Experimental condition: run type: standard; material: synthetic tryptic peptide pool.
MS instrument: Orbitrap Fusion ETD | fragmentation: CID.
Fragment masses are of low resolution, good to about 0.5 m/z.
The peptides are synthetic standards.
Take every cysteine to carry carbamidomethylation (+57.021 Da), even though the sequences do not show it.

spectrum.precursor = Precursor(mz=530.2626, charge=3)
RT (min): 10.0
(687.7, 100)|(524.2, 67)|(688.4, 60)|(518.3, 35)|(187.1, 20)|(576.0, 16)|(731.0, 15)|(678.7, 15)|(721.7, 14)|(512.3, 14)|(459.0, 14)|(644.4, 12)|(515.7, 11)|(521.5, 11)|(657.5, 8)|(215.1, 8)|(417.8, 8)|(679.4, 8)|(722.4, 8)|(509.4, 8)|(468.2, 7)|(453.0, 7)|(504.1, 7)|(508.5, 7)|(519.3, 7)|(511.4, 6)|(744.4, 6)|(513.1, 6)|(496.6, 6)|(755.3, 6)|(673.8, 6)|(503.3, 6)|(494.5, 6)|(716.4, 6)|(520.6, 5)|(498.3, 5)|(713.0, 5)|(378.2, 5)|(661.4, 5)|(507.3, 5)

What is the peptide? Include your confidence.
TLSHHEETLQHEK, probability 99%

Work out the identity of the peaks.
a2 (187.1); b2 (215.1); b7²⁺ (417.8); y11³⁺ or b8-H2O²⁺ (459.0); b8²⁺ (468.2); y8²⁺ (507.3); b9-H2O²⁺ (515.7); y9²⁺ (576.0); y10²⁺ (644.4); b11²⁺ (657.5); y11²⁺ (687.7); b12²⁺ (721.7); y12²⁺ (744.4); y6 (755.3)

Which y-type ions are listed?
y6, y8, y9, y10, y11 and y12.

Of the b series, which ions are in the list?
b2, b7, b8, b11 and b12.

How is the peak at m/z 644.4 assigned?
mz=644.4; ion=y10²⁺; description=the last 10 residues (HHEETLQHEK), charge 2+